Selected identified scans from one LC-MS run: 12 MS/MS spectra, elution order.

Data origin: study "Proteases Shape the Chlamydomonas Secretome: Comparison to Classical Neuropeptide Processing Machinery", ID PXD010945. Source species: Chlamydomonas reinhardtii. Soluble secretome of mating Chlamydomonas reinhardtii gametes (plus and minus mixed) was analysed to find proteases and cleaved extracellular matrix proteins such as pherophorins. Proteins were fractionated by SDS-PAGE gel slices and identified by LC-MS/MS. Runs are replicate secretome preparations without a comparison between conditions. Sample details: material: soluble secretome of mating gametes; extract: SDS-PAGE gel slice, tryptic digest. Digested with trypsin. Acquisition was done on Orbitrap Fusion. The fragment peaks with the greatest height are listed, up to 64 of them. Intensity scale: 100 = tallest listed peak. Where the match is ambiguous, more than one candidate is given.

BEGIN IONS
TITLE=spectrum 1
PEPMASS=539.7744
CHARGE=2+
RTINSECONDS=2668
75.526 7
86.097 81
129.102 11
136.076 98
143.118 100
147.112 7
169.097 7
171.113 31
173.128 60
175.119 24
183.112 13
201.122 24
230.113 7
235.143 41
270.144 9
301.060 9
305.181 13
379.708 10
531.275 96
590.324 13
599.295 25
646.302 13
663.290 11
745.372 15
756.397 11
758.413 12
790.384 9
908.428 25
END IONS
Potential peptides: {"AVYVDPETGK": "99%"}
Fragment assignments: 129.10: y1-H2O, 136.08: immonium Y, 143.12: a2, 147.11: y1, 171.11: b2, 305.18: y3, 531.28: y5, 646.30: y6, 745.37: y7, 908.43: y8

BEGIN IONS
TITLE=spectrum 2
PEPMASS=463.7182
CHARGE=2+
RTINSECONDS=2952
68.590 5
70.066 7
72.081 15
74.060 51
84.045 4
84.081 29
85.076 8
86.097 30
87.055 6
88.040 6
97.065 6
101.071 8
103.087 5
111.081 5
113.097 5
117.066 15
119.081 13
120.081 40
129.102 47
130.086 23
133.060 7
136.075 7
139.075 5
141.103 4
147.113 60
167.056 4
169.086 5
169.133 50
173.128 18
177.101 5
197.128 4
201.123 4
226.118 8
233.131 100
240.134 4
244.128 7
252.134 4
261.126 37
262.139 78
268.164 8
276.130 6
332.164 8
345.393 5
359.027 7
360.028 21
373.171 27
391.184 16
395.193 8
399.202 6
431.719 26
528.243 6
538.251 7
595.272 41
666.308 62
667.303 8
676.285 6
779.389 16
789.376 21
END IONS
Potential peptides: {"M[Oxidation]LAGFEDK": "99%"}
Fragment assignments: 84.05: immonium E-H2O, 84.08: immonium K-NH3, 86.10: immonium L/I, 88.04: immonium D, 120.08: immonium F, 129.10: y1-H2O, 130.09: y1-NH3, 147.11: y1, 197.13: b2-CH4SO, 233.13: a2, 244.13: y2-H2O, 261.13: b2, 262.14: y2, 268.16: b3-CH4SO, 332.16: b3, 373.17: y3-H2O, 391.18: y3, 431.72: parent-CH4SO^2, 538.25: y4, 595.27: y5, 666.31: y6, 779.39: y7

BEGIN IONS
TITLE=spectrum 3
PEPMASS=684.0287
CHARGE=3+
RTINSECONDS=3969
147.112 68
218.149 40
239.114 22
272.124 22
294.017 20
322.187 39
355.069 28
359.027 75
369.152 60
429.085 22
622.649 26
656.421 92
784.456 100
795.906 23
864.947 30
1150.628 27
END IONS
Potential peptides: {"LAHTSNLYHTQPQVELAK": "90%"}
Fragment assignments: 147.11: y1, 218.15: y2, 239.11: int. HT, 322.19: b3, 784.46: y7, 795.91: b14^2, 864.95: y15^2, 1150.63: y10

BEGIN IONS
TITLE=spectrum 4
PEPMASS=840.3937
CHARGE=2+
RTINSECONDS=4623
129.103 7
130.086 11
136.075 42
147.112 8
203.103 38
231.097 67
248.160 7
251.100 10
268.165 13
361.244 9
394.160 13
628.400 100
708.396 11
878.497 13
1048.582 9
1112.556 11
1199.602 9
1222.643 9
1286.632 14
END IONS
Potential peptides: {"TEYSSSM[Oxidation]SYPGLLTK": "99%"}
Fragment assignments: 129.10: y1-H2O, 130.09: y1-NH3, 136.08: immonium Y, 147.11: y1, 203.10: a2, 231.10: b2, 248.16: y2, 251.10: int. YS, 268.17: int. PGL, 361.24: y3, 394.16: b3, 628.40: y6, 878.50: y8, 1112.56: y10, 1199.60: y11, 1286.63: y12

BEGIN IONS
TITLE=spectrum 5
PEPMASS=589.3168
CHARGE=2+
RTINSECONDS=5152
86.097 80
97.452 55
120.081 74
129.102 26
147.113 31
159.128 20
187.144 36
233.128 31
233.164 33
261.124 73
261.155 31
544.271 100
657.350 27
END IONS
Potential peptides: {"FLPYIPADNK": "90%"}
Fragment assignments: 86.10: immonium L/I, 120.08: immonium F, 129.10: y1-H2O, 147.11: y1, 233.13: int. PY-CO, 233.16: a2, 261.12: int. PY, 261.16: b2, 544.27: y5, 657.35: y6

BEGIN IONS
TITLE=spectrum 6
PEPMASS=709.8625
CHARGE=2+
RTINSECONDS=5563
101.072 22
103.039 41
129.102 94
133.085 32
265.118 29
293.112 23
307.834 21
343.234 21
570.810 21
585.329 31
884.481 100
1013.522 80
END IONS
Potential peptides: {"EYLEGELPAIER": "90%"}
Fragment assignments: 265.12: a2, 293.11: b2, 585.33: y5, 884.48: y8, 1013.52: y9

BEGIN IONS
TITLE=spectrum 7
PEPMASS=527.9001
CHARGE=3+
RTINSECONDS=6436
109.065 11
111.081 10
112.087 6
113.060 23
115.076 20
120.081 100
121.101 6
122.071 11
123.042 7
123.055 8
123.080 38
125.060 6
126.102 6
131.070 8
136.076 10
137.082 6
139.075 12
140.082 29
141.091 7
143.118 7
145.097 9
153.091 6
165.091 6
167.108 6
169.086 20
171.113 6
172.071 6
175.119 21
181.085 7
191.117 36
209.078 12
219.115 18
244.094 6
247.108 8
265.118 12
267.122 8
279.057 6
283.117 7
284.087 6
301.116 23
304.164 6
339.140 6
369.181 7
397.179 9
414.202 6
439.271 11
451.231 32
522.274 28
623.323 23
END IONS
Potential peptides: {"AFEYEDGFTAFER": "99%"}
Fragment assignments: 112.09: immonium R-NH3, 120.08: immonium F, 136.08: immonium Y, 175.12: y1, 191.12: a2, 219.12: b2, 304.16: y2, 414.20: y7^2, 451.23: y3, 522.27: y4, 623.32: y5

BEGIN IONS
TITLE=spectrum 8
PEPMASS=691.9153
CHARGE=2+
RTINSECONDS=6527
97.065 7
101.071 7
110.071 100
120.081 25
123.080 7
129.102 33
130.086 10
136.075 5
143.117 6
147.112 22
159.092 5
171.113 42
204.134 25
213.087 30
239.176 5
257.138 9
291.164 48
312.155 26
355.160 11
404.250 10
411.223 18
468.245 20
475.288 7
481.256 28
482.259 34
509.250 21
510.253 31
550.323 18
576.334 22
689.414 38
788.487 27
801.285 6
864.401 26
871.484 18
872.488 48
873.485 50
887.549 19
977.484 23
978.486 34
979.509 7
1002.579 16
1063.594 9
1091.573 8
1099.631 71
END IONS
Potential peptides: {"VAIPDVVITAVGTK": "99%"}
Fragment assignments: 129.10: y1-H2O, 130.09: y1-NH3, 143.12: a2, 147.11: y1, 171.11: b2, 312.16: int. PDV, 404.25: y4, 411.22: int. PDVV, 475.29: y5, 550.32: y11^2, 576.33: y6, 689.41: y7, 788.49: y8, 887.55: y9, 1002.58: y10, 1099.63: y11

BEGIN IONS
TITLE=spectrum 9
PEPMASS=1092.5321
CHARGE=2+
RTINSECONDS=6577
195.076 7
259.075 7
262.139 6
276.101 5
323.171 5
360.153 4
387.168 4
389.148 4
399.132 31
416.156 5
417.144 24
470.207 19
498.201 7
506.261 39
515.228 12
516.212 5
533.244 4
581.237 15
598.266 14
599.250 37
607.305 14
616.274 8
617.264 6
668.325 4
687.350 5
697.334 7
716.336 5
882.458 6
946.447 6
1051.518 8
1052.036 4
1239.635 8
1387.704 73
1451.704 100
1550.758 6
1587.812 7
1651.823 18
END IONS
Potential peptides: {"QM[Oxidation]GTVTVPDASTLM[Oxidation]ITPFDK": "90%"}
Fragment assignments: 259.08: b2-NH3, 262.14: y2, 276.10: b2, 360.15: int. PFD, 416.16: b4-H2O, 417.14: b4-NH3, 506.26: y4, 515.23: b5-H2O, 516.21: b5-NH3, 607.31: y5, 616.27: b6-H2O, 617.26: b6-NH3, 1239.64: y11, 1387.70: y13-CH4SO, 1451.70: y13, 1651.82: y15

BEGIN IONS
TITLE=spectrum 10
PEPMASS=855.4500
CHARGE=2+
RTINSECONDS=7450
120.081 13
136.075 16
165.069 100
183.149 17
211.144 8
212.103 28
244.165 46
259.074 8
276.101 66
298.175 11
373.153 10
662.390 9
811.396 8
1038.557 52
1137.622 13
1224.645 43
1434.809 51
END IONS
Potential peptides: {"M[Oxidation]QPLSVGGVYSFLAPK": "90%"}
Fragment assignments: 120.08: immonium F, 136.08: immonium Y, 183.15: int. PL-CO, 211.14: int. PL, 212.10: b2-CH4SO, 244.17: y2, 259.07: b2-NH3, 276.10: b2, 298.18: y3-NH3, 373.15: b3, 662.39: y6, 1038.56: y10, 1137.62: y11, 1224.65: y12, 1434.81: y14

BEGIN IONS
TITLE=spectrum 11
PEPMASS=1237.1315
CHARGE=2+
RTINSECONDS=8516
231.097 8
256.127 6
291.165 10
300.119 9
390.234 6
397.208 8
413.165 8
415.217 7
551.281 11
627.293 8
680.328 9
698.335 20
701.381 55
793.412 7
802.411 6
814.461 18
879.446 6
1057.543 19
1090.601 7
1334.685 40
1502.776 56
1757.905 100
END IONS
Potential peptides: {"TESVDLAPGTPAPFFELPDVVSGK": "90%"}
Fragment assignments: 231.10: b2, 256.13: int. PGT, 291.17: y3, 300.12: b3-H2O, 390.23: y4, 397.21: int. DLAP, 415.22: int. SVDL, 627.29: b6-H2O, 698.34: b7-H2O, 701.38: y7, 793.41: y15-H2O^2, 802.41: y15^2, 814.46: y8, 879.45: y17^2, 1334.69: y12, 1502.78: y14, 1757.91: y17

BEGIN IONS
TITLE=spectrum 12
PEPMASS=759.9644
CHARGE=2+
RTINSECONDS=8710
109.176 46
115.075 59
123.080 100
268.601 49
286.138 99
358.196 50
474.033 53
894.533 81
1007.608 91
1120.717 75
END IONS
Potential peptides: {"DAVLLLALRPVPLE": "90%"}
Fragment assignments: 286.14: b3, 358.20: y3, 894.53: y8, 1007.61: y9, 1120.72: y10